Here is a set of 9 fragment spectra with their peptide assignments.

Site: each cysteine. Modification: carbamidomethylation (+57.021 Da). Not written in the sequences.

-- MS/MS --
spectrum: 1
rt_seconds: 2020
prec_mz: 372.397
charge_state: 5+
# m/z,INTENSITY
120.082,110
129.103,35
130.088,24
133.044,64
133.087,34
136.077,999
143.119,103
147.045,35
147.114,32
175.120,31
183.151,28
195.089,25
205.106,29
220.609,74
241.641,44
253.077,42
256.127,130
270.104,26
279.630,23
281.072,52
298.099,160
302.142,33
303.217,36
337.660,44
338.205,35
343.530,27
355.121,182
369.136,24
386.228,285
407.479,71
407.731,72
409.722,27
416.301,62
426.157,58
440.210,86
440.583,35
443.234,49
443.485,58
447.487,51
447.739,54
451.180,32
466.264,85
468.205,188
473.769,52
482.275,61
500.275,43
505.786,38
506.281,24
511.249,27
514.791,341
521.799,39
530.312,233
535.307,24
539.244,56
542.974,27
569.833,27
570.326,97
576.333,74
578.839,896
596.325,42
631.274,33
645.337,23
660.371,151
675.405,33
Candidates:
1. ACHGIYPLRDVCIRK | confident
Residues whose order the peaks leave open: A1-C2, R9-D10
Peak annotations: 136.077 imm Y, 578.839 y9^2+, 386.228 y9^3+, 530.312 y8^2+, 468.205 internal CHGI, 355.121 internal CHG, 298.099 internal CH, 660.371 y10^2+, 570.326 y9-NH3^2+, 576.333 y4, 133.044 imm C(cam), 416.301 y3, 482.275 internal PLRD, 426.157 b4, 539.244 b5, 473.769 y7^2+, 521.799 y8-NH3^2+, 303.217 y2, 129.103 y1-H2O, 440.583 y10^3+, 338.205 y5^2+, 675.405 y5, 147.114 y1, 542.974 y13^3+, 511.249 a5, 569.833 y9-H2O^2+, 270.104 internal CH-CO, 195.089 internal HG, 130.088 y1-NH3, 369.136 b3

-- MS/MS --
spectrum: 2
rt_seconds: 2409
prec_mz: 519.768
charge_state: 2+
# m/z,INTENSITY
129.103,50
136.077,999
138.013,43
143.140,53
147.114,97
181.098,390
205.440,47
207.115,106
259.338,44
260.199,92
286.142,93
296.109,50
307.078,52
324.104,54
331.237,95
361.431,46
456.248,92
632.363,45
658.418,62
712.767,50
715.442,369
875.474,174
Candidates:
1. YCGLDVALK | confident
Residues whose order the peaks leave open: L4-V6
Peak annotations: 136.077 imm Y, 715.442 y7, 875.474 y8, 147.114 y1, 331.237 y3, 286.142 internal GLD, 260.199 y2, 658.418 y6, 324.104 b2, 129.103 y1-H2O, 296.109 a2

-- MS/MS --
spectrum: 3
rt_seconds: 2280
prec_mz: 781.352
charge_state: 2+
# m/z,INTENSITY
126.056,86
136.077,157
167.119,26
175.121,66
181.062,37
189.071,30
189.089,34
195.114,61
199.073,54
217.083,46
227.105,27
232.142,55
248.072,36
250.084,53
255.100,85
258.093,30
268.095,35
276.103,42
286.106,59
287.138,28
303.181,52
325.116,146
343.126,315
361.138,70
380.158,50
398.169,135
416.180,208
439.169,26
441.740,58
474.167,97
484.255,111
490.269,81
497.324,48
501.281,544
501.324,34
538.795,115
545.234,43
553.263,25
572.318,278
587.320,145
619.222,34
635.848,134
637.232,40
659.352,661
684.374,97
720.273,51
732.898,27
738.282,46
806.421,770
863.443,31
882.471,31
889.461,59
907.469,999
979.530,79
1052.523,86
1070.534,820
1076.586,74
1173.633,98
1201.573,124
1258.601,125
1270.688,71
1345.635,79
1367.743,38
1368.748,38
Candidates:
1. ESSGMYTFSAPTAGR | confident
Residues whose order the peaks leave open: E1-S2, P11-T12
Peak annotations: 907.469 y9, 1070.534 y10, 806.421 y8, 659.352 y7, 501.281 y5, 343.126 b4-H2O, 572.318 y6, 136.077 imm Y, 1258.601 y12, 1201.573 y11, 484.255 y5-NH3, 474.167 b5-H2O, 1052.523 y10-H2O, 1345.635 y13, 361.138 b4, 175.121 y1, 286.106 b3-H2O, 889.461 y9-H2O, 232.142 y2, 199.073 b2-H2O, 303.181 y3, 738.282 b7-H2O, 217.083 b2, 276.103 internal SGM, 637.232 b6-H2O, 189.089 a2, 258.093 internal SGM-H2O, 189.071 internal GM, 439.169 internal SGMY

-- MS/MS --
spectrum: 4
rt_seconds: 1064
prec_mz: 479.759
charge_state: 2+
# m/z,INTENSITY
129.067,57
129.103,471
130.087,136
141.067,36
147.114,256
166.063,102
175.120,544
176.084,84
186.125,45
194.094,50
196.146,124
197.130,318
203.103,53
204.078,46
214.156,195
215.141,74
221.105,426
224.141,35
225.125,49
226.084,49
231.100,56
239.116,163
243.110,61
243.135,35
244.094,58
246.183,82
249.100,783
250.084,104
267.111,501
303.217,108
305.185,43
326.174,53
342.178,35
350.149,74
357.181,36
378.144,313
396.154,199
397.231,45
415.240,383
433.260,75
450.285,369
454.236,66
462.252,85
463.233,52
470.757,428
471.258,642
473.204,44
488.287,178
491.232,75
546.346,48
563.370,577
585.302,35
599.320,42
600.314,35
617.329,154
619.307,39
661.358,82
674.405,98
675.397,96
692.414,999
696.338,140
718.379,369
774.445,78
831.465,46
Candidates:
1. EHEIFKR | confident
Residues whose order the peaks leave open: none
Peak annotations: 692.414 y5, 249.100 b2-H2O, 563.370 y4, 175.120 y1, 267.111 b2, 470.757 precursor-H2O^2+, 415.240 y6^2+, 450.285 y3, 378.144 b3-H2O, 396.154 b3, 239.116 a2, 303.217 y2, 674.405 y5-H2O, 433.260 y3-NH3, 491.232 b4-H2O, 215.141 internal EI-CO, 225.125 internal EI-H2O, 546.346 y4-NH3, 243.135 internal EI

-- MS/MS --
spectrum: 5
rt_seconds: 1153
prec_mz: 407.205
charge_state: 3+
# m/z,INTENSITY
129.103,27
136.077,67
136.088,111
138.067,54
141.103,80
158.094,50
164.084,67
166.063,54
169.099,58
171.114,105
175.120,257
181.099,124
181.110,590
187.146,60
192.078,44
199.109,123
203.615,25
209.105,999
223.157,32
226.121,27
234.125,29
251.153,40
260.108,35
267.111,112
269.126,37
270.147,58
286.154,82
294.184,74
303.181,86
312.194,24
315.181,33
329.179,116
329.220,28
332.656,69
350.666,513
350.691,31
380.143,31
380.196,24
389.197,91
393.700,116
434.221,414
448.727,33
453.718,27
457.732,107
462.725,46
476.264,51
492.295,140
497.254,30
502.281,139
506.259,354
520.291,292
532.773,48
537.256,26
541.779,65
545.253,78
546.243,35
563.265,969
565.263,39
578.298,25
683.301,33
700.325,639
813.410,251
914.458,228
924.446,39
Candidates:
1. HAPTLHEMQR | confident
Residues whose order the peaks leave open: none
Peak annotations: 209.105 b2, 563.265 y4, 700.325 y5, 181.110 a2, 350.666 y5^2+, 434.221 y3, 506.259 y8^2+, 520.291 b5, 175.120 y1, 813.410 y6, 914.458 y7, 492.295 a5, 502.281 b5-H2O, 181.099 internal PT-H2O, 199.109 internal PT, 329.179 b6^2+, 393.700 b7^2+, 267.111 internal HE, 457.732 y7^2+, 171.114 internal PT-CO, 389.197 b4-H2O, 303.181 y2, 286.154 y2-NH3, 141.103 internal AP-CO, 545.253 y4-H2O, 294.184 internal PTL-H2O, 541.779 y9^2+, 169.099 internal AP, 270.147 internal APT, 158.094 y1-NH3, 532.773 y9-H2O^2+, 251.153 internal LH, 260.108 internal MQ, 546.243 y4-NH3, 683.301 y5-NH3, 448.727 y7-H2O^2+, 223.157 internal LH-CO, 497.254 y8-H2O^2+, 578.298 internal PTLHE, 380.196 internal LHE, 312.194 internal PTL

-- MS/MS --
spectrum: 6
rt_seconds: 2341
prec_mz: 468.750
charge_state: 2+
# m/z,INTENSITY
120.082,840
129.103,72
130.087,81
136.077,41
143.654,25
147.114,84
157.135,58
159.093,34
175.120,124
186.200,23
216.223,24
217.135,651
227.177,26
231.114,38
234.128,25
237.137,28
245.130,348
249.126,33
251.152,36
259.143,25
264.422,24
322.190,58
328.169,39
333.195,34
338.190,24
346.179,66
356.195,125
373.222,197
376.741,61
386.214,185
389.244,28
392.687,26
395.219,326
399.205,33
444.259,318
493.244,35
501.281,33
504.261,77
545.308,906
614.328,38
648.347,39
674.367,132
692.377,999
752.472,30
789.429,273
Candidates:
1. FPFTAPTR | confident
Residues whose order the peaks leave open: P6-T7
Peak annotations: 692.377 y6, 545.308 y5, 120.082 imm F, 217.135 a2, 245.130 b2, 395.219 y7^2+, 444.259 y4, 789.429 y7, 373.222 y3, 386.214 y7-H2O^2+, 674.367 y6-H2O, 356.195 y3-NH3, 175.120 y1, 346.179 internal PFT, 328.169 internal PFT-H2O, 231.114 internal FT-H2O, 493.244 b4, 249.126 internal FT, 259.143 y2-NH3

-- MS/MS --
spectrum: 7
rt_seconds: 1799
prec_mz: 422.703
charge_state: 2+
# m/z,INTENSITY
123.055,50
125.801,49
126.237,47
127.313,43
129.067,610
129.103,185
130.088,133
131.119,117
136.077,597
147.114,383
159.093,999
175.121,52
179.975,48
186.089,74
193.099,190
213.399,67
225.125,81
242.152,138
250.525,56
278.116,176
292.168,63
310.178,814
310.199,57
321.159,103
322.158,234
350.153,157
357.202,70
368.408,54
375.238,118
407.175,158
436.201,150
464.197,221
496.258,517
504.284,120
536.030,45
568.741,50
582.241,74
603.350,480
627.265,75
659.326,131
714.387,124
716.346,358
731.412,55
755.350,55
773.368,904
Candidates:
1. AGGYWYK | confident
Residues whose order the peaks leave open: none
Peak annotations: 159.093 imm W, 773.368 y6, 310.178 y2, 129.067 b2, 136.077 imm Y, 496.258 y3, 147.114 y1, 716.346 y5, 322.158 internal YW-CO, 464.197 internal GGYW, 129.103 y1-H2O, 278.116 internal GGY, 407.175 internal GYW, 350.153 internal YW, 130.088 y1-NH3, 659.326 y4, 186.089 b3, 292.168 y2-H2O

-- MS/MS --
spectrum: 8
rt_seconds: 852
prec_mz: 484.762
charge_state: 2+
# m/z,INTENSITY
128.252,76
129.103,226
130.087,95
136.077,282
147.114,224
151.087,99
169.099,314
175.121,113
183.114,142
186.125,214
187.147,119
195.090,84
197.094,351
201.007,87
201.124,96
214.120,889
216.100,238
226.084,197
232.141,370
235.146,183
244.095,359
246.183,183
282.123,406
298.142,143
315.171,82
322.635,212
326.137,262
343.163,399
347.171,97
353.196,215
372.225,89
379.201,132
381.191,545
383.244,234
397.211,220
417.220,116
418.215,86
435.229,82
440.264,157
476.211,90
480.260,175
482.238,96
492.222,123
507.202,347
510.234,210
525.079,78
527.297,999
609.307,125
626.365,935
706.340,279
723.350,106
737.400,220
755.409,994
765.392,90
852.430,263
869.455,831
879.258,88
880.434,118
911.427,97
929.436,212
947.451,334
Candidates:
1. VNEVSGHVK | confident
Residues whose order the peaks leave open: none
Peak annotations: 527.297 y5, 755.409 y7, 626.365 y6, 214.120 b2, 869.455 y8, 381.191 internal VSGH, 282.123 internal SGH, 343.163 b3, 244.095 internal NE, 197.094 b2-NH3, 852.430 y8-NH3, 326.137 b3-NH3, 216.100 internal NE-CO, 383.244 y3, 129.103 y1-H2O, 147.114 y1, 737.400 y7-H2O, 186.125 a2, 226.084 internal NE-H2O, 246.183 y2, 440.264 y4, 723.350 b7, 130.087 y1-NH3, 195.090 internal GH, 435.229 y8^2+, 315.171 a3

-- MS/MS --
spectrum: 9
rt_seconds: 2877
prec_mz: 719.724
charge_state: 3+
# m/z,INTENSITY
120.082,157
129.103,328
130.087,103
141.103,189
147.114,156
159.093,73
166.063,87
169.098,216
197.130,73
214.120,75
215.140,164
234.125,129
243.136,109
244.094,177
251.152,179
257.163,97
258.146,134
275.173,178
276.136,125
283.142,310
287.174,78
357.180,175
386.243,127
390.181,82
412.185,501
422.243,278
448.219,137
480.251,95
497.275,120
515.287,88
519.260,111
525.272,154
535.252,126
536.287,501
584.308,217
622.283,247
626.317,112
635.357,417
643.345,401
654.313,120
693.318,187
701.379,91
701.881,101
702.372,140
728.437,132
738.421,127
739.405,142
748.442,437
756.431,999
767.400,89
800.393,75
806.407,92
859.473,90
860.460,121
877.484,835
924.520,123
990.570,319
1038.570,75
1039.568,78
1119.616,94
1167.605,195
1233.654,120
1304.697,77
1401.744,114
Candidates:
1. TGKVEQIPANEIELVNFQK | confident
Residues whose order the peaks leave open: T1-K3
Peak annotations: 756.431 b7, 877.484 y7, 536.287 y4, 412.185 internal PANE, 748.442 y6, 635.357 y5, 643.345 b6, 129.103 y1-H2O, 990.570 y8, 283.142 internal PAN, 422.243 y3, 584.308 b11^2+, 169.098 internal PA, 1167.605 b11, 141.103 internal PA-CO, 275.173 y2, 244.094 internal NE, 357.180 internal VEQ, 215.140 internal EI-CO, 120.082 imm F, 147.114 y1, 525.272 internal PANEI, 739.405 b7-NH3, 258.146 b5^2+, 728.437 a7, 386.243 b4, 738.421 b7-H2O, 276.136 internal FQ, 924.520 b9, 860.460 y7-NH3, 654.313 internal PANEIE, 1233.654 y10, 497.275 b5-H2O, 1401.744 y12, 626.317 b6-NH3, 519.260 y4-NH3, 243.136 internal EI, 130.087 y1-NH3, 701.881 y12^2+ iso1, 257.163 y2-H2O, 1119.616 y9, 701.379 y12^2+, 859.473 y7-H2O, 515.287 b5, 390.181 internal NFQ, 287.174 b3, 1039.568 b10 iso1, 1304.697 y11, 1038.570 b10, 214.120 internal VN

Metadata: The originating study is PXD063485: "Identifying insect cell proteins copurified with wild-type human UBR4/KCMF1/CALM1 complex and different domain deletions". Source species: Trichoplusia ni. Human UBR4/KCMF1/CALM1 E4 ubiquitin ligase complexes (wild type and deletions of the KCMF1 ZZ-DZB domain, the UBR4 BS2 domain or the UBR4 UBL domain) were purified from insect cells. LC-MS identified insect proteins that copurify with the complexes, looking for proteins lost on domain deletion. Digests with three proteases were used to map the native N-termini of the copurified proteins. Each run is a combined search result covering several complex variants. Conditions of this sample: strain: High Five cells; material: purified recombinant human UBR4/KCMF1/CALM1 complex with copurified insect proteins; extract: HisTrap affinity and size-exclusion purification. The peptides come from proteins digested with trypsin. The instrument was Orbitrap Exploris 480, and the fragmentation method was HCD.